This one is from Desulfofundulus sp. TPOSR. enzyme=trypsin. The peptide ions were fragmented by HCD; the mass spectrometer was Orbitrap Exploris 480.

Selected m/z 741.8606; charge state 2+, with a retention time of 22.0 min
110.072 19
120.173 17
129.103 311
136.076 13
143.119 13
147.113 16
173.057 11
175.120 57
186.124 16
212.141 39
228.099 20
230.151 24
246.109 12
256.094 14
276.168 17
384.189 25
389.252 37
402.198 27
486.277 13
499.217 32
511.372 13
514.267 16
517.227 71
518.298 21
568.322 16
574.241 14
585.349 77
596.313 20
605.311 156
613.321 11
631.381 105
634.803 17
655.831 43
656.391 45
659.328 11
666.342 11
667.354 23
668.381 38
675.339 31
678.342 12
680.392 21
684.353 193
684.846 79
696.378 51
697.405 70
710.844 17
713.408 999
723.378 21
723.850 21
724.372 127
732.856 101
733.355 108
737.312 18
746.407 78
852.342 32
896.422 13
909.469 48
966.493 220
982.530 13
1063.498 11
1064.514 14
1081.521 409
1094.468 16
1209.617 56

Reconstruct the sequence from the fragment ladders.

The precursor appears at m/z 741.8606 with charge 2+; its neutral mass is 1481.707 Da.

y-ion series, C-terminus onward, starting at 19.018 (water plus a proton):
y1 175.120: +156.102 = R
y2 276.168: +101.048 = T
y3 389.252: +113.084 = L/I
y4 518.298: +129.046 = E
y5 631.381: +113.083 = L/I
y6 746.407: +115.026 = D
y7 909.469: +163.062 = Y
y8 966.493: +57.024 = G
y9 1081.521: +115.028 = D
y10 1209.617: +128.096 = K
Going from the last y ion to the whole peptide (MH+): 273.10 = a mass that would fit S + W

With a proton (1.007) as the starting point, the b ladder from the N-terminus reads:
b2 173.057: +172.050 = a mass that would fit D + G
b4 402.198: +229.141 = a mass that would fit K + T
b5 517.227: +115.029 = D
b7 737.312: +220.085 = a mass that would fit G + Y
b8 852.342: +115.030 = D
b10 1094.468: +242.126 = a mass that would fit E + L/I, or K + N
The gap from the last b ion to the whole peptide (MH+, less water) is 370.24, which corresponds to a stretch of undetermined residues

Between the cleavages of b 173.057 and y 1209.617, by the precursor mass: 101.05 = T

These steps get as far as [gap 172.050]TKDGYDLELTR, leaving the gaps open. Each L may be isoleucine.

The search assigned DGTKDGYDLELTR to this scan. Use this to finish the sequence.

DG accounts for the 172.050 gap (calc. 172.048).
Peptide mass: 1481.700 Da (calculated).

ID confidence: 0.99
Annotated peaks:
* 136.076 = immonium Y
* 173.057 = b2
* 175.120 = y1
* 212.141 = internal TK-H2O
* 230.151 = internal TK
* 246.109 = a3
* 256.094 = b3-H2O
* 276.168 = y2
* 384.189 = b4-H2O
* 389.252 = y3
* 402.198 = b4
* 499.217 = b5-H2O
* 517.227 = b5
* 518.298 = y4
* 605.311 = y10^2+
* 631.381 = y5
* 655.831 = y11^2+
* 675.339 = y12-H2O^2+
* 684.353 = y12^2+
* 732.856 = precursor-H2O^2+
* 733.355 = precursor-H2O^2+ M+1
* 737.312 = b7
* 746.407 = y6
* 852.342 = b8
* 909.469 = y7
* 966.493 = y8
* 1081.521 = y9
* 1094.468 = b10
* 1209.617 = y10